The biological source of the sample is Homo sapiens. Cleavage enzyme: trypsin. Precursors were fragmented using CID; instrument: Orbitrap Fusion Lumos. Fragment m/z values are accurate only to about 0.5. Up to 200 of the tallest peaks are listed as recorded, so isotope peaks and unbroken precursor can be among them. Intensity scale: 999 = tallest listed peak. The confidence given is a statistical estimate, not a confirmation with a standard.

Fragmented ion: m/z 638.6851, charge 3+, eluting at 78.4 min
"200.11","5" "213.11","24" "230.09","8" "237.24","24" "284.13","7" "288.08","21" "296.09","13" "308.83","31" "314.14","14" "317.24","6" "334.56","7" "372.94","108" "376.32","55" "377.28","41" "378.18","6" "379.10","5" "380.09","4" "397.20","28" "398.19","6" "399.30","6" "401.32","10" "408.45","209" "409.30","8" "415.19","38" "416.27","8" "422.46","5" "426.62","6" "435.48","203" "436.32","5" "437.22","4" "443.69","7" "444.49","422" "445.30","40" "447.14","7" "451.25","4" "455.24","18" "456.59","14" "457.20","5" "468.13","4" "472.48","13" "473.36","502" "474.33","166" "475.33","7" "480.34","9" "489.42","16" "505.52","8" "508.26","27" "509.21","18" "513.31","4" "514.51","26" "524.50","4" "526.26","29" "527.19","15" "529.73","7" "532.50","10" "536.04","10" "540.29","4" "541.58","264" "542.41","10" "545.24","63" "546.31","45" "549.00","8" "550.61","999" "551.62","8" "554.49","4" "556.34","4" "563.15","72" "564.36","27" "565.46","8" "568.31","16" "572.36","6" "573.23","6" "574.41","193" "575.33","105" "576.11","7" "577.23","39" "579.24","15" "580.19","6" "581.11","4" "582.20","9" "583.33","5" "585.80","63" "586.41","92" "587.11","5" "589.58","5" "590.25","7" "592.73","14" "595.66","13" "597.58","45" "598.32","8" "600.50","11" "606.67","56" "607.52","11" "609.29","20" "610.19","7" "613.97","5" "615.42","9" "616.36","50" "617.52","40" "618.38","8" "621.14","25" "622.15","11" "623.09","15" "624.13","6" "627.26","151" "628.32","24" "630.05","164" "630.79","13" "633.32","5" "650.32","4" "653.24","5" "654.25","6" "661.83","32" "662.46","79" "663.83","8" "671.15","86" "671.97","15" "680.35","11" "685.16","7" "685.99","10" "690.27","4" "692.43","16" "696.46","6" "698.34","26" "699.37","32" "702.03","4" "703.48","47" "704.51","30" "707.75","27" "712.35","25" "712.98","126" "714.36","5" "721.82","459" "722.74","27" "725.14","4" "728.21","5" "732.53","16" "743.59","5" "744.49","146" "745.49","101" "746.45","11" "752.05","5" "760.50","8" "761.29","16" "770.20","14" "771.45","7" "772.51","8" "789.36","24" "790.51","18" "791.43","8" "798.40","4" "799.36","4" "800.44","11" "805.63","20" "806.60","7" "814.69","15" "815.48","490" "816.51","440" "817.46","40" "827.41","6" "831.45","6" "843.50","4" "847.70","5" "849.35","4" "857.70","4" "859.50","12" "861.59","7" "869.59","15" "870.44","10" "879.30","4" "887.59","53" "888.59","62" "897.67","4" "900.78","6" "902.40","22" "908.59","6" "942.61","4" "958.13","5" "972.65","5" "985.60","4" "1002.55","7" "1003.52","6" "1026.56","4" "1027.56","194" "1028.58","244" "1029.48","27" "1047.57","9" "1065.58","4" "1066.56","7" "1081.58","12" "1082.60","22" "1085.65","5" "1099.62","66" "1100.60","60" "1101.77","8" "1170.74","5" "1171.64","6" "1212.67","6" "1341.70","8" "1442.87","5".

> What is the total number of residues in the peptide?
It contains 14 residues.

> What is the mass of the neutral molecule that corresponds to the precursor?
With 1.00728 as the proton mass, (m/z − 1.00728) × 3 = 1913.033 Da.

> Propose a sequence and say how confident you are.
{"[+229.1629]-FPAAQAPDPSETPK[+229.1629]": 0.99}

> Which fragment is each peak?
y1 (376.32), y2 (473.36), y2++ (237.24), y3 (574.41), y4 (703.48), y6 (887.59), y6++ (444.49), y8 (1099.62), y8++ (550.61), y9++ (585.80), b1 (377.28), b3 (545.24), b4 (616.36), b5 (744.49), b5++ (372.94), b6 (815.48), b6++ (408.45), b8 (1027.56), b8++ (514.51), b11++ (671.15), b12++ (721.82), y8-NH3 (1082.60), y8-H2O++ (541.58), b11-H2O++ (661.83), b1 isotope (378.18)

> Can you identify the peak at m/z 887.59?
The ion at m/z 887.59 is y6, corresponding to the last 6 residues (PSETPK), charge 1+.

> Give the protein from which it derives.
Actin-binding LIM protein 1 (ABLIM1, O14639), residues 550 to 563.

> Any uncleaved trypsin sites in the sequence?
None.